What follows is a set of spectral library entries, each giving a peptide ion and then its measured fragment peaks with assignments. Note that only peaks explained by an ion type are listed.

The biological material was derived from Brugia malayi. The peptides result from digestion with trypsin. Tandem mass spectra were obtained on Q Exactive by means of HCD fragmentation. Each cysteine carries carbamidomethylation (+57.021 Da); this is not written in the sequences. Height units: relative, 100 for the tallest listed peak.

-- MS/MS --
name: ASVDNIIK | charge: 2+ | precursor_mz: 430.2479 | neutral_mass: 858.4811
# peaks
1. 129.1019;24 [y1-H2O]
2. 130.0860;30 [y1-NH3]
3. 131.0812;83 [a2]
4. 141.0654;8 [b2-H2O]
5. 147.1123;53 [y1]
6. 159.0759;62 [b2]
7. 159.1123;71 [internal SV-CO]
8. 169.0968;10 [internal SV-H2O]
9. 187.1071;29 [internal SV]
10. 199.1797;5 [internal II-CO]
11. 200.1387;17 [internal NI-CO]
12. 202.0816;9 [internal DN-CO]
13. 215.1019;17 [internal VD]
14. 227.1746;7 [internal II]
15. 228.1336;13 [internal NI]
16. 230.0764;83 [internal DN]
17. 240.1334;15 [b3-H2O]
18. 242.1848;4 [y2-H2O]
19. 260.1960;36 [y2]
20. 302.1335;9 [internal SVD]
21. 329.1444;40 [internal VDN]
22. 343.1599;37 [internal DNI]
23. 351.2119;15 [y6(2+)]
24. 373.2800;7 [y3]
25. 394.7277;7 [y7(2+)]
26. 416.1763;9 [internal SVDN]
27. 421.2404;8 [parent-H2O(2+)]
28. 442.2278;17 [internal VDNI]
29. 456.2430;5 [internal DNII]
30. 487.3224;22 [y4]
31. 585.3220;3 [y5-NH3]
32. 602.3487;97 [y5]
33. 701.4166;100 [y6]
34. 770.4400;5 [y7-H2O]
35. 788.4486;48 [y7]
Confidence: almost certain